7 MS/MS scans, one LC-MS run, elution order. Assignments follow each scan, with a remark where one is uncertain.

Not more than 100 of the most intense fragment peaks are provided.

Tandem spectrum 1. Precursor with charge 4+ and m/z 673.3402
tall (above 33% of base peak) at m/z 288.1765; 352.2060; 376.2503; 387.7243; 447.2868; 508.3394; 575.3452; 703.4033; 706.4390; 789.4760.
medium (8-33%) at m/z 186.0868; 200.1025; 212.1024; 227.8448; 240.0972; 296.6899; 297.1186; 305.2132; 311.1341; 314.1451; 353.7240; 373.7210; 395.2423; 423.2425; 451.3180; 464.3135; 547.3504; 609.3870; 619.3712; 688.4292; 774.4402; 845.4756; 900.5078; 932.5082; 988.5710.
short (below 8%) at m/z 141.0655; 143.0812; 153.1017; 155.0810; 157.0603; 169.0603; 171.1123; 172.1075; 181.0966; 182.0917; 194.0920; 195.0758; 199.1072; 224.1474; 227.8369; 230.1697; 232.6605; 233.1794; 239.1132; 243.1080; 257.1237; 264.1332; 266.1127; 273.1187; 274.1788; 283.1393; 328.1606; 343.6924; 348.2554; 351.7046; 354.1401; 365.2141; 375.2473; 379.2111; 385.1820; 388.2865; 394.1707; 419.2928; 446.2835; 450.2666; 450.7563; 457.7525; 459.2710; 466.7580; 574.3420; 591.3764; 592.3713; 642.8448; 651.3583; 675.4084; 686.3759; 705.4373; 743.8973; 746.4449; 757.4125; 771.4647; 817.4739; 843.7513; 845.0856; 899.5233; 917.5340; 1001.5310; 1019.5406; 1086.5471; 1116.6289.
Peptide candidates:
1. [TMTpro]-AAQQAASSSGQGQQAQT[Phospho]PTGK[TMTpro] (0.99)
Chemical formula: C95[13C]14H183N30[15N]4O42P
Theoretical neutral mass: 2689.3318 Da
Backbone bonds with an ion: 13 of 20
Protein's organism: Homo sapiens
Fragment assignments: 143.0812: internal AA, 171.1123: internal PT-CO, 172.1075: internal AQ-CO, 181.0966: internal PT-H2O, 186.0868: internal GQ, 199.1072: internal PT, 200.1025: internal AQ, 243.1080: internal GQG, 257.1237: internal QQ, 273.1187: internal SGQ, 305.2132: whole tag, 314.1451: internal QGQ, 328.1606: internal AQQ, 348.2554: a1, 353.7240: y4 2+, 376.2503: b1, 385.1820: internal GQQA, 395.2423: y5-H3PO4 2+, 419.2928: a2, 447.2868: b2, 451.3180: y1, 459.2710: y6-H3PO4 2+, 508.3394: y2, 547.3504: a3, 575.3452: b3, 591.3764: y3-H2O, 609.3870: y3, 651.3583: y10-H3PO4 2+, 675.4084: a4, 686.3759: b4-NH3, 688.4292: y4-H2O, 703.4033: b4, 706.4390: y4, 743.8973: y12-H3PO4 2+, 746.4449: a5, 757.4125: b5-NH3, 774.4402: b5, 789.4760: y5-H3PO4, 845.4756: b6, 917.5340: y6-H3PO4, 932.5082: b7, 988.5710: y7-H3PO4, 1001.5310: b8-H2O, 1019.5406: b8, 1086.5471: y7, 1116.6289: y8-H3PO4

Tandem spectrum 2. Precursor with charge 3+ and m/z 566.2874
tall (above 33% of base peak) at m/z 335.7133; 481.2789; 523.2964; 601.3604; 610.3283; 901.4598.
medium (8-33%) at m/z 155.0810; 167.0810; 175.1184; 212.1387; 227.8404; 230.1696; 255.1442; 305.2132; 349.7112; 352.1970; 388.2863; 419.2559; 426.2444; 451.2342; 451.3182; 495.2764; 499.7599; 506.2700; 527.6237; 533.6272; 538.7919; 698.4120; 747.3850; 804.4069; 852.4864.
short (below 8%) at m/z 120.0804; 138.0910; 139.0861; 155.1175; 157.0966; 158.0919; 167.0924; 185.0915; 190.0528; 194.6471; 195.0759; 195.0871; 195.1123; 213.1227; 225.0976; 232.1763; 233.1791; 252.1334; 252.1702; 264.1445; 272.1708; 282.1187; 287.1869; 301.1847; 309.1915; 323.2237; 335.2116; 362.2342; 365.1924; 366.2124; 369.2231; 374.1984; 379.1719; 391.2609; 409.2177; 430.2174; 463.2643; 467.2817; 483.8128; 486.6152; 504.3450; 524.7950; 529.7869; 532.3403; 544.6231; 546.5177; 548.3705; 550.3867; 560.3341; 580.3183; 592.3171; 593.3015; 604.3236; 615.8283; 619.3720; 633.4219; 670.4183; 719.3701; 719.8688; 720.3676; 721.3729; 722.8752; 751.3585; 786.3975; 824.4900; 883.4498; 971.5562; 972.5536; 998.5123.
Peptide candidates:
1. [TMTpro]-GGLS[Phospho]PPGHSPGPPR (0.99)
Chemical formula: C65[13C]7H115N20[15N]2O23P
Theoretical neutral mass: 1695.8419 Da
Backbone bonds with an ion: 13 of 13
Protein's organism: Homo sapiens
Fragment assignments: 155.0810: internal PG, 157.0966: internal SP-CO, 158.0919: y1-NH3, 167.0810: internal SP-H2O, 167.0924: internal GH-CO, 175.1184: y1, 185.0915: internal SP, 195.0871: internal GH, 195.1123: internal PP, 225.0976: internal HS, 252.1334: internal PPG, 255.1442: y2-NH3, 272.1708: y2, 282.1187: internal GHS, 305.2132: whole tag, 352.1970: y3-NH3, 362.2342: b1, 365.1924: y7-H2O 2+, 369.2231: y3, 374.1984: y7 2+, 379.1719: internal PGHS, 391.2609: a2, 409.2177: y4-NH3, 419.2559: b2, 426.2444: y4, 451.2342: y9 2+, 495.2764: b8-H3PO4 2+, 499.7599: y10 2+, 504.3450: a3, 506.2700: y5-NH3, 523.2964: y5, 532.3403: b3, 533.6272: p-H3PO4 3+, 538.7919: b9-H3PO4 2+, 592.3171: y6-H2O, 593.3015: y6-NH3, 601.3604: b4-H3PO4, 610.3283: y6, 615.8283: b11-H3PO4 2+, 698.4120: b5-H3PO4, 747.3850: y7, 786.3975: y8-H2O, 804.4069: y8, 852.4864: b7-H3PO4, 883.4498: y9-H2O, 901.4598: y9, 998.5123: y10

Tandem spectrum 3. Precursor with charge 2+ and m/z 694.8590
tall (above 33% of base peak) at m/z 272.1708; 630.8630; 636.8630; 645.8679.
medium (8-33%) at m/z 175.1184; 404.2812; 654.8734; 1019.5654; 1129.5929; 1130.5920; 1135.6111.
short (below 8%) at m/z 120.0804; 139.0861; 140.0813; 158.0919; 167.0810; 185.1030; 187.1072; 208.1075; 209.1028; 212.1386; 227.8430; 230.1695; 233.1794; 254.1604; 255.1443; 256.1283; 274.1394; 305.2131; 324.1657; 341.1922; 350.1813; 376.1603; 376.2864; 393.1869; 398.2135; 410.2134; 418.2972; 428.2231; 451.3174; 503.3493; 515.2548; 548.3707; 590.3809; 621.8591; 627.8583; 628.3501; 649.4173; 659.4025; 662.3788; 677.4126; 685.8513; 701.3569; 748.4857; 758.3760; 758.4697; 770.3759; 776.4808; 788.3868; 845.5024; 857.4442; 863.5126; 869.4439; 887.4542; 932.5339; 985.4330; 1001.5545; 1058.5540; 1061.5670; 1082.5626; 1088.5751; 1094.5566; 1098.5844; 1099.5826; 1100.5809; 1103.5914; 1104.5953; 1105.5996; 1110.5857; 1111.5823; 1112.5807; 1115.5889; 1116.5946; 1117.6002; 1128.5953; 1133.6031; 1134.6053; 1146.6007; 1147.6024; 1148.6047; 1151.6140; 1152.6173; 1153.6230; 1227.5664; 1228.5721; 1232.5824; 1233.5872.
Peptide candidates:
1. [TMTpro]-VVSSVSSS[Phospho]PR (0.98)
Chemical formula: C49[13C]7H99N14[15N]2O22P
Theoretical neutral mass: 1387.7033 Da
Backbone bonds with an ion: 8 of 9
Protein's organism: Homo sapiens
Fragment assignments: 158.0919: y1-NH3, 175.1184: y1, 187.1072: internal VS, 254.1604: y2-H2O, 255.1443: y2-NH3, 256.1283: internal VSS-H2O, 272.1708: y2, 274.1394: internal VSS, 305.2131: whole tag, 341.1922: y3-H3PO4, 376.2864: a1, 404.2812: b1, 428.2231: y4-H3PO4, 503.3493: b2, 515.2548: y5-H3PO4, 590.3809: b3, 645.8679: p-H3PO4 2+, 649.4173: a4, 659.4025: b4-H2O, 677.4126: b4, 685.8513: p-H2O 2+, 701.3569: y7-H3PO4, 748.4857: a5, 758.4697: b5-H2O, 776.4808: b5, 788.3868: y8-H3PO4, 845.5024: b6-H2O, 863.5126: b6, 887.4542: y9-H3PO4, 932.5339: b7-H2O, 985.4330: y9, 1019.5654: b8-H3PO4

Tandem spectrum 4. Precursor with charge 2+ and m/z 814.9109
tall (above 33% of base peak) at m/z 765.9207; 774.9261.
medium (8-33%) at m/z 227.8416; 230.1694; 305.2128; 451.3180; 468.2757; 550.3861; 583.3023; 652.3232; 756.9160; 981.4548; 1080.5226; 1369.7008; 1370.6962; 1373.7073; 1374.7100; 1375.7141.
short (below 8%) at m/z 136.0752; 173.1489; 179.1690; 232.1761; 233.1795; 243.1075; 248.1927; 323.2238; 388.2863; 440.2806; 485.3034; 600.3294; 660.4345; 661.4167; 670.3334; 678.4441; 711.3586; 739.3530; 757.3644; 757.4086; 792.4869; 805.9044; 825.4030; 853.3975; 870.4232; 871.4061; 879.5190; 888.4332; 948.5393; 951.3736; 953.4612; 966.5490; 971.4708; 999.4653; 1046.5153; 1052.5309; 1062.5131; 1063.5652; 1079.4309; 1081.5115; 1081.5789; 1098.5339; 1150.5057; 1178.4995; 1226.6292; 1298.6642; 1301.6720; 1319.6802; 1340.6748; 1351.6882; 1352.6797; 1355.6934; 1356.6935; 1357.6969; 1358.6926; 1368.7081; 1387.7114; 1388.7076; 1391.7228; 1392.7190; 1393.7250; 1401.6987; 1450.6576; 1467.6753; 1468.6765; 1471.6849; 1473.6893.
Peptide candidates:
1. [TMTpro]-YDS[Phospho]SNQVK[TMTpro] (0.80)
2. [TMTpro]-YDSS[Phospho]NQVK[TMTpro] (0.20)
The peaks do not settle the modification site.
Protein's organism: Homo sapiens
Fragment assignments, assuming the first: 136.0752: Imm-Y, 243.1075: internal NQ, 305.2128: whole tag, 440.2806: a1, 451.3180: y1, 468.2757: b1, 550.3861: y2, 583.3023: b2, 652.3232: b3-H3PO4, 660.4345: y3-H2O, 661.4167: y3-NH3, 678.4441: y3, 739.3530: b4-H3PO4, 765.9207: p-H3PO4 2+, 792.4869: y4, 805.9044: p-H2O 2+, 853.3975: b5-H3PO4, 879.5190: y5, 948.5393: y6-H3PO4, 951.3736: b5, 981.4548: b6-H3PO4, 1046.5153: y6, 1063.5652: y7-H3PO4, 1079.4309: b6, 1080.5226: b7-H3PO4, 1150.5057: a7, 1178.4995: b7

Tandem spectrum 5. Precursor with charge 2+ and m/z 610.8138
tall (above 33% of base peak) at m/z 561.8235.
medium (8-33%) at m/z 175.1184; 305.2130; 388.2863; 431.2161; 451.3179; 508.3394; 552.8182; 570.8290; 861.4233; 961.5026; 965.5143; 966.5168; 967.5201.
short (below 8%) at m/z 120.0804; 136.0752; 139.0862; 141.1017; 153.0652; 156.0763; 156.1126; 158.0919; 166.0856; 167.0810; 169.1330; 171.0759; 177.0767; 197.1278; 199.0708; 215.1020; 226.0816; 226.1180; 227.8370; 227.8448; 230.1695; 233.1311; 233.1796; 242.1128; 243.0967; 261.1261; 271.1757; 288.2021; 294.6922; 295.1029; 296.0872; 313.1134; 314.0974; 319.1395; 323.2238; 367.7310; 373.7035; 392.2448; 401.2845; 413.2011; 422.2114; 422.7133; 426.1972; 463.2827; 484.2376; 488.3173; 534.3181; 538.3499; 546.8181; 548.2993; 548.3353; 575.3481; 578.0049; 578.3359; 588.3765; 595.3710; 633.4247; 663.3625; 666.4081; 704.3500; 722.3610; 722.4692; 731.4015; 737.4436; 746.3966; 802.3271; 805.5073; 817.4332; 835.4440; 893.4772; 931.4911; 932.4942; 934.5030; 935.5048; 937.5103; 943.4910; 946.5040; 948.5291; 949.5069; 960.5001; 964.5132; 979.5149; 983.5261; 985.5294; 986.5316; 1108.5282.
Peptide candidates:
1. [TMTpro]-SSS[Phospho]SSLLR (0.55)
2. [TMTpro]-SS[Phospho]SSSLLR (0.40)
The peaks do not settle the modification site.
Protein's organism: Homo sapiens
Fragment assignments, assuming the first: 158.0919: y1-NH3, 175.1184: y1, 271.1757: y2-NH3, 288.2021: y2, 305.2130: whole tag, 392.2448: b1, 401.2845: y3, 488.3173: y4, 548.2993: b3-H3PO4, 561.8235: p-H3PO4 2+, 575.3481: y5, 722.3610: b5-H3PO4, 731.4015: y7-H3PO4, 802.3271: b5-H2O, 835.4440: b6-H3PO4, 948.5291: b7-H3PO4

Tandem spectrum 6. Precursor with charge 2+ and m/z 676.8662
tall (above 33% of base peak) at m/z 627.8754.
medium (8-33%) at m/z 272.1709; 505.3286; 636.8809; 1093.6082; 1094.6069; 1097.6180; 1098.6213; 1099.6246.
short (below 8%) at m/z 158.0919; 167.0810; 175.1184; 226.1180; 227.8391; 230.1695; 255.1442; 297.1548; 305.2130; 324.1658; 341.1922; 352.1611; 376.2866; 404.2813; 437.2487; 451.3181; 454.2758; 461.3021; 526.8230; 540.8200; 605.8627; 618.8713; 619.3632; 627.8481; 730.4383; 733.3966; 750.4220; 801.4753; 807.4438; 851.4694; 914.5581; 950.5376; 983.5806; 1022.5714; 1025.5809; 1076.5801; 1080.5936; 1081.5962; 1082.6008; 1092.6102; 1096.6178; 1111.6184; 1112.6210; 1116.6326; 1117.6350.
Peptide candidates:
1. [TMTpro]-VTPQAIS[Phospho]PR (0.99)
Chemical formula: C50[13C]7H99N14[15N]2O19P
Theoretical neutral mass: 1351.7186 Da
Backbone bonds with an ion: 7 of 8
Protein's organism: Homo sapiens
Fragment assignments: 158.0919: y1-NH3, 175.1184: y1, 226.1180: internal PQ, 255.1442: y2-NH3, 272.1709: y2, 297.1548: internal PQA, 305.2130: whole tag, 341.1922: y3-H3PO4, 376.2866: a1, 404.2813: b1, 454.2758: y4-H3PO4, 505.3286: b2, 627.8754: p-H3PO4 2+, 730.4383: b4, 750.4220: y7-H3PO4, 801.4753: b5, 851.4694: y8-H3PO4, 914.5581: b6, 983.5806: b7-H3PO4

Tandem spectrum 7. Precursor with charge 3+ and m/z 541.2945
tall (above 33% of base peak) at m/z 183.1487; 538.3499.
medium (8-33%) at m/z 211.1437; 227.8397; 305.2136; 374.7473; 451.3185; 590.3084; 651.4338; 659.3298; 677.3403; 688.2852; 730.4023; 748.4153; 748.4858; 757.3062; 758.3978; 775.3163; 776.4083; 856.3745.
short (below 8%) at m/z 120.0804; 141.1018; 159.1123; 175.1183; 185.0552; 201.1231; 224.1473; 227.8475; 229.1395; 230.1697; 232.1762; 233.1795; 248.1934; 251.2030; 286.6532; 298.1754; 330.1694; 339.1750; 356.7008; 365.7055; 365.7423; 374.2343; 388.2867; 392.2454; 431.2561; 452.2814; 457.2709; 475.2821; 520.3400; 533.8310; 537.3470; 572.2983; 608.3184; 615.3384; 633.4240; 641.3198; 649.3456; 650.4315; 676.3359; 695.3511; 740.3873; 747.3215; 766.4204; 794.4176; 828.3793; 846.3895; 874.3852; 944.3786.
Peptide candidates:
1. [TMTpro]-ST[Phospho]DSVPISK[TMTpro] (0.85)
2. [TMTpro]-S[Phospho]TDSVPISK[TMTpro] (0.10)
The peaks do not settle the modification site.
Chemical formula: C55[13C]14H119N12[15N]4O25P
Theoretical neutral mass: 1620.8621 Da
Backbone bonds with an ion: 7 of 8
Protein's organism: Homo sapiens
Fragment assignments, assuming the first: 183.1487: internal PI-CO, 201.1231: internal IS, 211.1437: internal PI, 298.1754: internal PIS, 305.2136: whole tag, 365.7423: y4-H2O 2+, 374.7473: y4 2+, 392.2454: b1, 451.3185: y1, 475.2821: b2-H3PO4, 520.3400: y2-H2O, 538.3499: y2, 590.3084: b3-H3PO4, 633.4240: y3-H2O, 651.4338: y3, 677.3403: b4-H3PO4, 688.2852: b3, 747.3215: a4, 748.4858: y4, 757.3062: b4-H2O, 775.3163: b4, 776.4083: b5-H3PO4, 846.3895: a5, 856.3745: b5-H2O, 874.3852: b5

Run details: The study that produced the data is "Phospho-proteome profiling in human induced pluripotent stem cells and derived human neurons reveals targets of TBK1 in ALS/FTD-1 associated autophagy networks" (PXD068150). Material from Homo sapiens was analysed. Sample details: method: TMTpro 18-plex, Orbitrap HCD MS2. Enzymatic digestion was performed using trypsin. MS2 fragmentation method: HCD.